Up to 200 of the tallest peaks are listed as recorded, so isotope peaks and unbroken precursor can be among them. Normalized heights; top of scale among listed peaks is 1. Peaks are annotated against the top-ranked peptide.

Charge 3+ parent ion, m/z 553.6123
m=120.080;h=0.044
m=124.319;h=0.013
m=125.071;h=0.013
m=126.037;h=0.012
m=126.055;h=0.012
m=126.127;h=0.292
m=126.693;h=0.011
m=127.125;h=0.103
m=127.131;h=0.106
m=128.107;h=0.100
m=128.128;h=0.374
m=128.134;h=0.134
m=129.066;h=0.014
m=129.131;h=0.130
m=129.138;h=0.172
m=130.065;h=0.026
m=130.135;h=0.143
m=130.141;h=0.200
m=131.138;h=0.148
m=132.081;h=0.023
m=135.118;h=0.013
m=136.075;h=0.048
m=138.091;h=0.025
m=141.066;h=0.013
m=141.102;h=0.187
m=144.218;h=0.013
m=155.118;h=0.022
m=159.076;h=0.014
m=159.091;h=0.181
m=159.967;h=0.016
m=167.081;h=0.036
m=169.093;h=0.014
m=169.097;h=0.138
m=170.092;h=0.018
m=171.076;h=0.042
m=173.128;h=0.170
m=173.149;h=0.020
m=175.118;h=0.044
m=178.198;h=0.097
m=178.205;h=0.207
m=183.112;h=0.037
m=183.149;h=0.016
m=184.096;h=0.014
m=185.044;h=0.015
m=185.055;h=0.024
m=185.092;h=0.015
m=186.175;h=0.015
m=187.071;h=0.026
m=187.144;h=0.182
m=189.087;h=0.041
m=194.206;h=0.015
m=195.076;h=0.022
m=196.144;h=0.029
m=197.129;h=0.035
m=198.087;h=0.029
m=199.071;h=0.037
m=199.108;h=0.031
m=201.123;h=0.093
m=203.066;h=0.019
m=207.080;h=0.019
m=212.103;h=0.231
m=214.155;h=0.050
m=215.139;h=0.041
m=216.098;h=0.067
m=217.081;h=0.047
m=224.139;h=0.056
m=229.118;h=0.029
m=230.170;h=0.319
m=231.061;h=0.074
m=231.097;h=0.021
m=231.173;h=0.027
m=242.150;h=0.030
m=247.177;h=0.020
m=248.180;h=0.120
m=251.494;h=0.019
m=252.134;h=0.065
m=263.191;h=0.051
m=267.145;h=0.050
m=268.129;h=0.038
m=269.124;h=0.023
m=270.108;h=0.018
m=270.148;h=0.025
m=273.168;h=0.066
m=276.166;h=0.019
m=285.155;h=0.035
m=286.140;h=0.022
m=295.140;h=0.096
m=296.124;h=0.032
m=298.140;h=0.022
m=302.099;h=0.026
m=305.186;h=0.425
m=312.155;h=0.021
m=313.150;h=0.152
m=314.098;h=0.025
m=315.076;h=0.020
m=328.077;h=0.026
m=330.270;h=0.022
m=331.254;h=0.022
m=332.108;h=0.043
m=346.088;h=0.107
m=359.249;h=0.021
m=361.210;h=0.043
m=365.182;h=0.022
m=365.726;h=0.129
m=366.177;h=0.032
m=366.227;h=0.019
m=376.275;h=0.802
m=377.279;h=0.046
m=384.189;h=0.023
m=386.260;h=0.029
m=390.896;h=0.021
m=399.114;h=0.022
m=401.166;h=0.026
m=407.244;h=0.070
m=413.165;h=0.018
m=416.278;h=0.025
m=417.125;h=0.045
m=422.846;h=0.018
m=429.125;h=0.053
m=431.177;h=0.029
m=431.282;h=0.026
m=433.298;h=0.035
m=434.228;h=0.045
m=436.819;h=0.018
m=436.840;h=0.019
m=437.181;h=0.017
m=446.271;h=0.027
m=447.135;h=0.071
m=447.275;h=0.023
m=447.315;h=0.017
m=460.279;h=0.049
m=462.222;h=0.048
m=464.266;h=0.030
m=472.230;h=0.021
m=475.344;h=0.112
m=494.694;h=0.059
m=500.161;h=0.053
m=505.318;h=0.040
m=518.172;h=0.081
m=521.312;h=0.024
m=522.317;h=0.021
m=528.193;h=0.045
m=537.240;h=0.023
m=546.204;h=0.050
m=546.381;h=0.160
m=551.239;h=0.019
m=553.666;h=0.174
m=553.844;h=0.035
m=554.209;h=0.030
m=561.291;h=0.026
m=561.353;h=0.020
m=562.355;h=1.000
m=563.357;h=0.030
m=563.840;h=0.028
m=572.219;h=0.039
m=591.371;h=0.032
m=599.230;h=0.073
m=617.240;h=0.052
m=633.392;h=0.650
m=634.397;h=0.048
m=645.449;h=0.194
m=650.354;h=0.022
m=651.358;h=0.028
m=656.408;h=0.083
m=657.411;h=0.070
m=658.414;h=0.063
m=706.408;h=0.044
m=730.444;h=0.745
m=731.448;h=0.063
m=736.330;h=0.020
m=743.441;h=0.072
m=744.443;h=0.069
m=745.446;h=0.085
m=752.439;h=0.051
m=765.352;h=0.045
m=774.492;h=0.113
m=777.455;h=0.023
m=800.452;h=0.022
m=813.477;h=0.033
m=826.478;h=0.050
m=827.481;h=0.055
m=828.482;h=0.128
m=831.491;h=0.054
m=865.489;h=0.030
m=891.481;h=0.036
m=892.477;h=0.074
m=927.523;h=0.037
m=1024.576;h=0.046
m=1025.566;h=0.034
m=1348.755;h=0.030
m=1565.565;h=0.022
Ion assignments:
376.275 y1+
562.355 y2+
633.392 y3+
730.444 y4+
365.726 y4++
831.491 y5+
201.123 b2+
431.177 b4+
546.204 b5+
617.240 b6+
359.249 y1-NH3+
273.168 y2-NH3++
813.477 y5-H2O+
407.244 y5-H2O++
927.523 y6-H2O+
464.266 y6-H2O++
1024.576 y7-H2O+
1025.566 y7-NH3+
183.112 b2-H2O+
298.140 b3-H2O+
413.165 b4-H2O+
528.193 b5-H2O+
599.230 b6-H2O+
173.128 a2+
141.102 internal-AP-CO
159.076 internal-DA-CO
169.097 internal-AP
187.071 internal-DA
189.087 internal-TD-CO
198.087 internal-NT-H2O
199.071 internal-TD-H2O
199.108 internal-TP
203.066 internal-DD-CO
212.103 internal-PN
216.098 internal-NT
217.081 internal-TD
231.061 internal-DD
295.140 internal-PNT-H2O
302.099 internal-DDA
313.150 internal-PNT
314.098 internal-TDD-H2O
332.108 internal-TDD
346.088 internal-DDD
384.189 internal-APNT
417.125 internal-DDDA
447.135 internal-TDDD
159.091 immonium W
230.170 tag ion
126.127 reporter ion
127.125 reporter ion
127.131 reporter ion
128.128 reporter ion
128.134 reporter ion
129.131 reporter ion
129.138 reporter ion
130.135 reporter ion
130.141 reporter ion
131.138 reporter ion
231.173 tag ion isotope
366.227 y4++ isotope
377.279 y1+ isotope
563.357 y2+ isotope
634.397 y3+ isotope
731.448 y4+ isotope
Top candidate: VTDDDAPNTPAWK[+229.1629]
Assignment confidence: 99%
Modifications: a TMT 6/10/11-plex tag on K13
Calculated mass: 1657.8151 Da
Mass error: +0.0 ppm
Matched intensity: 60%
Protein match: Cadherin-1 (Cdh1, P09803)
Residues: 400-412

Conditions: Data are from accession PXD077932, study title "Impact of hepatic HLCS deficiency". The sample material stems from Mus musculus. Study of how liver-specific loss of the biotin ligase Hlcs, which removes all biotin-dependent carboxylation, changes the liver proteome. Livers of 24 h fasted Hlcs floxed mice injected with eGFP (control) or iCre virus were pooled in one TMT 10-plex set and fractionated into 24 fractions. The sample: run type: fraction series; material: liver; genotype: Hlcs floxed; time: 24 h fasted; tmt mix: eGFP-injected control and iCre-injected Hlcs liver knockout; fraction: 24. Protein cleavage by trypsin. Which instrument and fragmentation? Orbitrap Fusion Lumos and HCD.